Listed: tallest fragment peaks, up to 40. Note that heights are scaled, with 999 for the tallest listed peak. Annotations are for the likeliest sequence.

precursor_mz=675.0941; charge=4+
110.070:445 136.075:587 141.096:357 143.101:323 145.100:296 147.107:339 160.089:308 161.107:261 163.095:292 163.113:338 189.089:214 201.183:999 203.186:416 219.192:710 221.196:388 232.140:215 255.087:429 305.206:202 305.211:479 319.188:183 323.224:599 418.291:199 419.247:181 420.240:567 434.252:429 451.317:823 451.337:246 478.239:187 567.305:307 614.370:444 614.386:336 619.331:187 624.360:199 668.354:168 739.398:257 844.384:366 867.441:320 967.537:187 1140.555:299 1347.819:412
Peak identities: {"y1": 451.317, "y2": 614.386, "b1": 420.240, "b2": 567.305, "b3": 668.354, "b4": 739.398, "b5": 867.441, "b8": 1140.555, "Y immonium": 136.075, "tag ion": 305.211}
ID: [iTRAQ8plex]-DFTAQTGDPTGTGTGGDSIYK[iTRAQ8plex] 0.90
Mods: an iTRAQ 8-plex tag on the N-terminus and an iTRAQ 8-plex tag on K21
Precursor error: +3.0 ppm
Explained intensity: 29%
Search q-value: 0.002
Taxon: Arachis hypogaea
Order not shown by the fragments: T6-D8, P9-I19

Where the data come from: Sample from Arachis hypogaea. Sample conditions: run type: fraction series; material: shell; extract: high-pH reversed-phase peptide fraction; itraq channels: mixed treatment conditions. Proteins were proteolysed with trypsin. Run on TripleTOF 5600.